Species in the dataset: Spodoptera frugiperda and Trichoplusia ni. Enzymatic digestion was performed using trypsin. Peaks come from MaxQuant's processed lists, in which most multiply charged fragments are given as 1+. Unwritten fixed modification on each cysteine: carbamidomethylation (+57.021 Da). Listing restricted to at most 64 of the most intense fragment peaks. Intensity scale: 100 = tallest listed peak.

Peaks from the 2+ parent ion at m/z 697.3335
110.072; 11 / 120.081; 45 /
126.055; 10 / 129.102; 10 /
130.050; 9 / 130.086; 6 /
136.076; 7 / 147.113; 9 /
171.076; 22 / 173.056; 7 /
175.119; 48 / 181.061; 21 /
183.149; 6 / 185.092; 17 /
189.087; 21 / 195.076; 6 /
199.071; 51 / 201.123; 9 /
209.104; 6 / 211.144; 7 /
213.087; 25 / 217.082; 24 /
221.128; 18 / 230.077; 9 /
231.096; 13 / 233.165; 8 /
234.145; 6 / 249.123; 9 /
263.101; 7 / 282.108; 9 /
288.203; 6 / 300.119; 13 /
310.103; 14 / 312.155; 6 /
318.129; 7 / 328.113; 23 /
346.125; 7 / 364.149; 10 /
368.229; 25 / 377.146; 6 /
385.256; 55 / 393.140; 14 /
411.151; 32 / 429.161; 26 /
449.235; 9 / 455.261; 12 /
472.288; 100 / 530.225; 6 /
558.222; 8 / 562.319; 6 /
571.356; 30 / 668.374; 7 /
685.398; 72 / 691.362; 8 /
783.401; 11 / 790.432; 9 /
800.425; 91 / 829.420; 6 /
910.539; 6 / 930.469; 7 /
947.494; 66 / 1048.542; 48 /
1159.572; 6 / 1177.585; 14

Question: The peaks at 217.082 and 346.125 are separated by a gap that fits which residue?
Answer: Gap: 129.043 | Match: glutamate (E) | Residue mass: 129.043

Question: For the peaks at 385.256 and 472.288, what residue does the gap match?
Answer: Between the peaks lies a gap of 87.032, matching serine (S), for which the residue mass is 87.032.

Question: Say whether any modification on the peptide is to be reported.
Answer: No reportable modification.

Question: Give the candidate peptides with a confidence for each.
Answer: ESETFDNVSPLR
Estimated probability: 99%
Alternative assignments: none

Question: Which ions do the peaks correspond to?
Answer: imm. F 120.081 | y1 175.119 | PL-CO internal 183.149 | SP internal 185.092 | a2 189.087 | b2-H2O 199.071 | PL internal 211.144 | ET-H2O internal 213.087 | b2 217.082 | TF-CO internal 221.128 | DN internal 230.077 | ET internal 231.096 | TF internal 249.123 | FD internal 263.101 | y2 288.203 | a3 318.129 | b3-H2O 328.113 | b3 346.125 | TFD internal 364.149 | y3-NH3 368.229 | FDN internal 377.146 | y3 385.256 | b4-H2O 429.161 | y4-NH3 455.261 | y4 472.288 | y5 571.356 | y6-NH3 668.374 | y6 685.398 | y7-NH3 783.401 | y7 800.425 | y8-NH3 930.469 | y8 947.494 | y9 1048.542 | y10-H2O 1159.572 | y10 1177.585

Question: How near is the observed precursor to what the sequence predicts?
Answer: The error is +0.2 ppm relative to the theoretical m/z of 697.3333.

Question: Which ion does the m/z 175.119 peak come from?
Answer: That peak, m/z 175.119, is y1: the last residue (R), charge 1+.

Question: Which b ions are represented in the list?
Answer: b2 and b3.

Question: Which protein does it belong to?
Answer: E3 SUMO-protein ligase RanBP2 (LOC118263103, A0A9R0EG43, Spodoptera frugiperda), residues 2748 to 2759 (other genes whose proteins hold it: 1).